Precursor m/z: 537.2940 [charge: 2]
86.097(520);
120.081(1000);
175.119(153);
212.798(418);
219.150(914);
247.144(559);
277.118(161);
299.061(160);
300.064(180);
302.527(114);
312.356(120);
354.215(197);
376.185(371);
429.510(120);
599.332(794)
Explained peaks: [(175.119, "y1 +R"), (599.332, "y5"), (247.144, "b2 +VF"), (376.185, "b3 +E"), (354.215, "y3-NH3"), (219.150, "a2"), (277.118, "internal FE"), (120.081, "Imm-F")]
Best candidate: VFEVPMPVR
Confidence: 98%
Lower-ranked matches: none
Modified residues: none
Elemental formula: C50H80N12O12S
Monoisotopic mass: 1072.5739 Da
Precursor mass error: -0.5 ppm
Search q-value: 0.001
Order not shown by the fragments: V1-F2, P5-V8

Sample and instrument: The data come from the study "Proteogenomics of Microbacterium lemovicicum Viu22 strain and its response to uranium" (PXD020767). The sample originates from Microbacterium sp. LEw-1055. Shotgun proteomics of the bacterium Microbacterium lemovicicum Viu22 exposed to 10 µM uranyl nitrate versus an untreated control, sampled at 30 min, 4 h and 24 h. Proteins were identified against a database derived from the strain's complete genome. The sample: strain: Viu22. enzyme=trypsin. Tandem mass spectra were obtained on Q Exactive HF.